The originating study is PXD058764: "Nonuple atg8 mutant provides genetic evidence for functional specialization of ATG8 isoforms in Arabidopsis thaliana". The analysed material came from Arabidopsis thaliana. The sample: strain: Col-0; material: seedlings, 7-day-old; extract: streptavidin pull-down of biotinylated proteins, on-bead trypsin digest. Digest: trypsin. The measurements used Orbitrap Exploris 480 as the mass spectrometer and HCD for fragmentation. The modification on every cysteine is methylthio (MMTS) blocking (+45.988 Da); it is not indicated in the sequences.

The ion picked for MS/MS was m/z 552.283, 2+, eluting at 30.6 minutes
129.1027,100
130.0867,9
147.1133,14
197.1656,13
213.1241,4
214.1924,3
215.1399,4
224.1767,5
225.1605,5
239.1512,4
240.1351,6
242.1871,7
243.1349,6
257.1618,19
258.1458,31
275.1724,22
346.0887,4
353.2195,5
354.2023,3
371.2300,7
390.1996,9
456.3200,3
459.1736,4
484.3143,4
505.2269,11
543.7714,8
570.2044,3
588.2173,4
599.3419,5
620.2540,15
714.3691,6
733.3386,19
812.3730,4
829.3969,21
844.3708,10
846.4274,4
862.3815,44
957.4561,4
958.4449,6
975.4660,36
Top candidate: KLEIDDDQK
ID confidence: very high, 99%
PTMs: none | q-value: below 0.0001 | Measured neutral mass: 1102.551 Da | Order taken from the database: none
Ion assignments: 129.10 y1-H2O, 130.09 y1-NH3, 147.11 y1, 214.19 a2, 215.14 int LE-CO, 224.18 b2-H2O, 225.16 b2-NH3, 242.19 b2, 243.13 int LE, 257.16 y2-H2O, 258.15 y2-NH3, 275.17 y2, 346.09 int DDD, 353.22 b3-H2O, 354.20 b3-NH3, 371.23 b3, 390.20 y3, 456.32 a4, 459.17 int IDDD, 484.31 b4, 505.23 y4, 543.77 parent-NH3^2, 599.34 b5, 620.25 y5, 714.37 b6, 733.34 y6, 812.37 b7-NH3, 829.40 b7, 844.37 y7-H2O, 862.38 y7, 957.46 b8, 958.44 y8-NH3, 975.47 y8